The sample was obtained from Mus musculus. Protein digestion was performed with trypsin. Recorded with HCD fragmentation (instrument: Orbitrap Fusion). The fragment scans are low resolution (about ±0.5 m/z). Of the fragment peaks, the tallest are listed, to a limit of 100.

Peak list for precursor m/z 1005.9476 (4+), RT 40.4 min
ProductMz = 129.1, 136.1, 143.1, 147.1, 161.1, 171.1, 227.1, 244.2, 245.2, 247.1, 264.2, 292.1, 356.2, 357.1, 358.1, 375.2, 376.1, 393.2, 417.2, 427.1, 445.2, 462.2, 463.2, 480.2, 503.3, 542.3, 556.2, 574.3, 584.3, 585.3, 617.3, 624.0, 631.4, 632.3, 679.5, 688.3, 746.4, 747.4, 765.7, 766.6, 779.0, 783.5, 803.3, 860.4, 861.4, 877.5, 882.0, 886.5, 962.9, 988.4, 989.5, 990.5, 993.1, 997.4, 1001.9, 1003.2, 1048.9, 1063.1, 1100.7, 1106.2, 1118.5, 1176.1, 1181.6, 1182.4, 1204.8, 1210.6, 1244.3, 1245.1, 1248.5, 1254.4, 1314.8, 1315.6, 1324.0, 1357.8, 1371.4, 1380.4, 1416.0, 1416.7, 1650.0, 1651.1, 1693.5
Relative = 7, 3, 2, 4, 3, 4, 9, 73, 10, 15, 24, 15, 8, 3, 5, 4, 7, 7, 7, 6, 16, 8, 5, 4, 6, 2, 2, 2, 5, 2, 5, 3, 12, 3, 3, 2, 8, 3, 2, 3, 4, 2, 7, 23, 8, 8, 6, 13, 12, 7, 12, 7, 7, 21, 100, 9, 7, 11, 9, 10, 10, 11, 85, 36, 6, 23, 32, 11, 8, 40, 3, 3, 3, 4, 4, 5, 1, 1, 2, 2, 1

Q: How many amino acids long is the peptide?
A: 37 amino acid residues.

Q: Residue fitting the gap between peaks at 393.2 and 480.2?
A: For a gap of 87.0, the match is serine (S), with residue mass 87.0.

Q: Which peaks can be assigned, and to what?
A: y1-H2O (129.1), imm Y (136.1), y1 (147.1), y2-NH3 (227.1), y2 (244.2), a2 (264.2), b2 (292.1), b3-H2O (375.2), b3-NH3 (376.1), b3 (393.2), b4-H2O (462.2), b4 (480.2), y5 (503.3), y6 (574.3), y13^2+ (624.0), y7 (631.4), y7 isotope (632.3), y8 (746.4), y8 isotope (747.4), y9 (803.3), y10 (860.4), y10 isotope (861.4), y11 (989.5), y11 isotope (990.5), y30^3+ (1063.1), y31^3+ (1106.2), y12 (1118.5), y33^3+ (1181.6), y34^3+ (1210.6), y35^3+ (1244.3), y26^2+ (1380.4)

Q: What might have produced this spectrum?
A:
#1 QYTSPEEIDAQLQAEKQKANEEDEQEEGGDGASGDPK | 0.99

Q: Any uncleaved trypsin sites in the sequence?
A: missed=2; after K16 and K18.

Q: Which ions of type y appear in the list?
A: y1, y2, y5, y6, y7, y8, y9, y10, y11, y12, y13, y26, y30, y31, y33, y34 and y35.